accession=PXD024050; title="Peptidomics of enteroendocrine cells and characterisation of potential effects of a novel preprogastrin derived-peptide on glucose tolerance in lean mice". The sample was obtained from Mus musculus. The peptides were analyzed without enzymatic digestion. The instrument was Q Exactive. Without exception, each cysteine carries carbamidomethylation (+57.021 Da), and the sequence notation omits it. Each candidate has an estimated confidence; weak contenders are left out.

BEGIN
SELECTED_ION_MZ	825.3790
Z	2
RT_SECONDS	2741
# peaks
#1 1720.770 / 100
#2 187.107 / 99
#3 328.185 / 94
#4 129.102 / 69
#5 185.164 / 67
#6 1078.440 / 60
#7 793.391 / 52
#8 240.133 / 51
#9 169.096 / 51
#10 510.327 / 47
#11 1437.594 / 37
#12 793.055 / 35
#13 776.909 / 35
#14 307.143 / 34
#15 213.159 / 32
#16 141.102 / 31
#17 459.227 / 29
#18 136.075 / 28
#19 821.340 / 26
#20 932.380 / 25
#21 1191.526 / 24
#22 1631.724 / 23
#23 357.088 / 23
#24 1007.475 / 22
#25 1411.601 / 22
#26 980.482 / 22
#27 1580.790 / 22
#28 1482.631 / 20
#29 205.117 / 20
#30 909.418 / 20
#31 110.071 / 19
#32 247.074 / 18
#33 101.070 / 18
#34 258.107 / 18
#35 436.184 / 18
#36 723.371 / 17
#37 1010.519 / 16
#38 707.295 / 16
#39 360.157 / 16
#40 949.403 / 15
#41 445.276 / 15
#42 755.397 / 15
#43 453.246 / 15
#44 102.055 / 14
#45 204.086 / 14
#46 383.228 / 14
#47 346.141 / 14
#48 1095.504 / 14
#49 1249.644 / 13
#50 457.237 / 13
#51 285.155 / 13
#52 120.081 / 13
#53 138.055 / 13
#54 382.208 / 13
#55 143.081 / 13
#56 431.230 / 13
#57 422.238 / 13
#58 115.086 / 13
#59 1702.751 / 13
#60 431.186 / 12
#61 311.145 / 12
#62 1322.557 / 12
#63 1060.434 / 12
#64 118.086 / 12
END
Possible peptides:
1. IVDMIEQNGDVEKC, 0.99
Modifications: only the fixed ones; Chemical formula: C67H112N18O26S2; Error: -0.1 ppm; Share of listed intensity explained: 34%; Species: Mus musculus
Annotated peaks: 101.070 -> imm. Q, 102.055 -> imm. E, 185.164 -> a_2+, 213.159 -> b_2+, 307.143 -> y_2+, 328.185 -> b_3+, 346.141 -> VDM internal, 360.157 -> DMI internal, 431.230 -> a_4+, 436.184 -> y_3+, 459.227 -> b_4+, 707.295 -> y_6+, 821.340 -> y_7+, 932.380 -> y_8-NH3+, 949.403 -> y_8+, 1060.434 -> y_9-H2O+, 1078.440 -> y_9+, 1191.526 -> y_10+, 1322.557 -> y_11+, 1437.594 -> y_12+